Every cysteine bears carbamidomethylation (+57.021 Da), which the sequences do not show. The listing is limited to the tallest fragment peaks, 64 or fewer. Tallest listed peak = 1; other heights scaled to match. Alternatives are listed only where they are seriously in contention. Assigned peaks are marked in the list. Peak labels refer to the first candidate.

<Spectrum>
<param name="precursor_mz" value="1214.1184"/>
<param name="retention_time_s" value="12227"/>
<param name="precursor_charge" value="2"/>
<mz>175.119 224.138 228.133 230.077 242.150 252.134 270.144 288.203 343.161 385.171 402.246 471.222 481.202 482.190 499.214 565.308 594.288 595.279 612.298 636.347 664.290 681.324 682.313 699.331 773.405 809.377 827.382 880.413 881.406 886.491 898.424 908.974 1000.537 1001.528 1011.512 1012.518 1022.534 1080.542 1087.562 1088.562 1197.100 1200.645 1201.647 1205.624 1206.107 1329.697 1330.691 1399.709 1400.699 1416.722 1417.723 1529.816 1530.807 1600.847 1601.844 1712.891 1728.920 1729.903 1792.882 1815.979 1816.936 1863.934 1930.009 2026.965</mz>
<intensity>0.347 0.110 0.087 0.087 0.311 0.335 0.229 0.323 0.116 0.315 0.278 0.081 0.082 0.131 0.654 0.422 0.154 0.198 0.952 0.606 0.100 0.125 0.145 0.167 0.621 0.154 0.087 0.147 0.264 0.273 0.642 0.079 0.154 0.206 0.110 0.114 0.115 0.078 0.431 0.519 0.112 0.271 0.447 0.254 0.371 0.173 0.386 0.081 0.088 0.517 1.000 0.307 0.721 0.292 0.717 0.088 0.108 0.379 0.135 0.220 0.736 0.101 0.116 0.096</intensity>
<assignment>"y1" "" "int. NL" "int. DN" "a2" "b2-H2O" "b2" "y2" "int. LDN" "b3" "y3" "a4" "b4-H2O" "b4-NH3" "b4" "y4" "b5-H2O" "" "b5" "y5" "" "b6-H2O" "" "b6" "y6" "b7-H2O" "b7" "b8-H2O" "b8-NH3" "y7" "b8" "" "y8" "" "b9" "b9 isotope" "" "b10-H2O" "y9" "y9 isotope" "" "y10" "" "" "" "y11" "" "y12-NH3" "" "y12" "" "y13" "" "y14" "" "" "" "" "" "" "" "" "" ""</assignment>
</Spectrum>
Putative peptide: (ac)-NLDNLSQALSELSNLHAYNLR
Chance of being right: 75%
Also possible: none
Measured neutral mass: 2426.222 Da

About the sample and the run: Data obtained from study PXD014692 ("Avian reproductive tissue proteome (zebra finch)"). Source species: Taeniopygia guttata. The study characterises the germline-restricted chromosome (GRC) of the zebra finch and tests whether GRC-linked gene paralogs are translated. Testes from seven males and ovaries from two females were analysed by gel-fractionated shotgun proteomics, searching for peptides specific to GRC-linked versus autosomal paralogs. The sample: run type: fraction series; extract: RIPA buffer protein extract, SDS-PAGE in-gel tryptic digest. Digest: trypsin. The peptide ions were fragmented by HCD; the mass spectrometer was Q Exactive.